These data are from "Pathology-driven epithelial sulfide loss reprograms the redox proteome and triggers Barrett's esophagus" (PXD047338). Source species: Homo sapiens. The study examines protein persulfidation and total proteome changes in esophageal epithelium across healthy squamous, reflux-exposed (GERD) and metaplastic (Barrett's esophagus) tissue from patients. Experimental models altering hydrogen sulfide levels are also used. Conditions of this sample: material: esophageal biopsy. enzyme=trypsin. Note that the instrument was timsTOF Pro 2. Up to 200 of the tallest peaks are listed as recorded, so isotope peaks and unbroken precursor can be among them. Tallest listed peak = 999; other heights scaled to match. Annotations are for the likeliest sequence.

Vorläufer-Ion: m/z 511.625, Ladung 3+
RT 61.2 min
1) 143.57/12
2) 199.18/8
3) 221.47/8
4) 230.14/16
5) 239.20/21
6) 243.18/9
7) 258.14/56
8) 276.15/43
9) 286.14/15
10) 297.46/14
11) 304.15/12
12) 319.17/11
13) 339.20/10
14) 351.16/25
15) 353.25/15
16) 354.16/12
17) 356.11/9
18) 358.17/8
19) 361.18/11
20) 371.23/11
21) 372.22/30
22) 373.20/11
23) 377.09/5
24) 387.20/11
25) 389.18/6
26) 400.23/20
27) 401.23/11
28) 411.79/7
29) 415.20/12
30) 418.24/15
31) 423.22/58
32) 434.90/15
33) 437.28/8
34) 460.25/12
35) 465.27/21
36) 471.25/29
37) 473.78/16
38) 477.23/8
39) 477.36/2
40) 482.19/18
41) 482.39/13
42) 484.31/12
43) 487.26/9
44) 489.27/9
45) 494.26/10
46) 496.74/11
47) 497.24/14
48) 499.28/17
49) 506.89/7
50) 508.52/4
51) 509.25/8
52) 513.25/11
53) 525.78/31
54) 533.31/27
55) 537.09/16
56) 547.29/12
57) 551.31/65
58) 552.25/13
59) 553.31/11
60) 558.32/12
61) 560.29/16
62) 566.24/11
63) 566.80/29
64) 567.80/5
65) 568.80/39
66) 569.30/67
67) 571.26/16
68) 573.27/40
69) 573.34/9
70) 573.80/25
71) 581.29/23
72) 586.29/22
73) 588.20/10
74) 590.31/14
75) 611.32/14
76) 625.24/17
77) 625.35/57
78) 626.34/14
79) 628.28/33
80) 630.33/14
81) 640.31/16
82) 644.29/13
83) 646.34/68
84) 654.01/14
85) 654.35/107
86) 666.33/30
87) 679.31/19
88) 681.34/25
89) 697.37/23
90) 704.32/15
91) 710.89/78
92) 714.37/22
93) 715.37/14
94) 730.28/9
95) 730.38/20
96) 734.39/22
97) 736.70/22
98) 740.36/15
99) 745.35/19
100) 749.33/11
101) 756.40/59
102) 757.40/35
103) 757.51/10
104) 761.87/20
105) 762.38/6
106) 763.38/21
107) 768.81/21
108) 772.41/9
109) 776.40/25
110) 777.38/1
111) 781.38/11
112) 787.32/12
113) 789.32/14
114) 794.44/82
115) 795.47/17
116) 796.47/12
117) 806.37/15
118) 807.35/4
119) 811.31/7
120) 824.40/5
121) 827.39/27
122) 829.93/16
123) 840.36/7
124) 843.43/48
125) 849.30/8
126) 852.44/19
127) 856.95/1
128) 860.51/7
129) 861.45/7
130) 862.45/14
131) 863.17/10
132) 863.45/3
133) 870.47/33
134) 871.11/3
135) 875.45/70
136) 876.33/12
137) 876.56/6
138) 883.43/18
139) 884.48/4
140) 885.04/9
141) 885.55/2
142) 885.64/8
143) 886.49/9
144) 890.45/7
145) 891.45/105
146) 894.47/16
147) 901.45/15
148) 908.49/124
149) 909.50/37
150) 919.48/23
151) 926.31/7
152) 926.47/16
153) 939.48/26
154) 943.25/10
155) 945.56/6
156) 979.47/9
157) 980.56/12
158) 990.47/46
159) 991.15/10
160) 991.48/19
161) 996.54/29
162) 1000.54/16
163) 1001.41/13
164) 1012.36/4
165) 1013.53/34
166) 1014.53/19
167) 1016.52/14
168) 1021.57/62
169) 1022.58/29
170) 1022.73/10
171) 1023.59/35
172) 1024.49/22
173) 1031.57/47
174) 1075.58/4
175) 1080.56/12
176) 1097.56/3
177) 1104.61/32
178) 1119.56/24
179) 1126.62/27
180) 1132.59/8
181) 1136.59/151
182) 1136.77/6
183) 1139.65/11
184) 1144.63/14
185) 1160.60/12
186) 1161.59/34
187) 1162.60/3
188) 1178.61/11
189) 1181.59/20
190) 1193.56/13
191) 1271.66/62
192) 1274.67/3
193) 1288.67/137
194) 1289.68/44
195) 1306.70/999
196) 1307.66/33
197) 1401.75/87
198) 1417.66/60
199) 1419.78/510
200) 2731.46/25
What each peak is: a2 = 199.18 | y2-H2O = 258.14 | y2 = 276.15 | internal-GID = 286.14 | internal-NKD = 358.17 | internal-KDK = 372.22 | y3 = 423.22 | y4-H2O = 533.31 | y4 = 551.31 | y9-NH3++ = 560.29 | y9++ = 568.80 | y10++ = 625.35 | y5 = 666.33 | y6 = 794.44 | y7-NH3 = 891.45 | y7 = 908.49 | y7 isotope = 909.50 | y8 = 1021.57 | y8 isotope = 1022.58 | y8 2nd isotope = 1023.59 | y9-NH3 = 1119.56 | y9 = 1136.59 | y11-H2O = 1288.67 | y11-H2O isotope = 1289.68 | y11 = 1306.70 | y12-H2O = 1401.75 | y12 = 1419.78
Suggested sequence: IIGIDLNKDKFEK [99%]
PTMs: none; Chemical formula: C70H117N17O21; Monoisotopic mass: 1531.8610 Da; Share of listed intensity explained: 49%; Cleavages seen: 11 of 12; Protein: All-trans-retinol dehydrogenase [NAD(+)] ADH7 (ADH7, P40394); Measured neutral mass: 1531.853 Da